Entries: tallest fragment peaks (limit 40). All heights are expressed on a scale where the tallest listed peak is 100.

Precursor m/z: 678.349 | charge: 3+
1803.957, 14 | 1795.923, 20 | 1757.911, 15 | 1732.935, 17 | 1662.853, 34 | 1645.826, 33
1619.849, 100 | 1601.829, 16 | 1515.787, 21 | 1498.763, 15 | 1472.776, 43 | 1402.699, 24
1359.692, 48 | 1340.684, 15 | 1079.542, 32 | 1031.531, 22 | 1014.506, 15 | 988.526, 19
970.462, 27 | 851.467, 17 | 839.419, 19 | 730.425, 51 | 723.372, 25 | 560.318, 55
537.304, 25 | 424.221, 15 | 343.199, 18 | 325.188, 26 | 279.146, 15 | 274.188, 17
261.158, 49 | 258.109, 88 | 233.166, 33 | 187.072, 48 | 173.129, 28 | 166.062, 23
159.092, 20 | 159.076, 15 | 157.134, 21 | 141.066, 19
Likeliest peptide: ADAIFIEELHK[Carbamyl]ADLYNK 35%
Precursor neutral mass: 2032.025 Da
Peak annotations:
b3 258.109
y2 261.158
b2 187.072
y13 1662.853
y13-NH3 1645.826
y6 723.372
y4 537.304
y11 1402.699
y8 1031.531
y12 1515.787
y12-NH3 1498.763
a2 159.076
y8-NH3 1014.506
y3 424.221

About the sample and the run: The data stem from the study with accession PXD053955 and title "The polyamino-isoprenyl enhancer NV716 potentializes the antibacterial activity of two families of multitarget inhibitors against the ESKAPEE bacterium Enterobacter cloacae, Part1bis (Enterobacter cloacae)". Derived from Enterobacter cloacae. Experimental condition: strain: ATCC 23355; material: cell lysate; extract: streptavidin enrichment of click-labelled proteins. Protease used: trypsin. Data acquired on Q Exactive Plus. These are deconvoluted peaks, so an ion of higher charge, the precursor included, can appear at its 1+ m/z.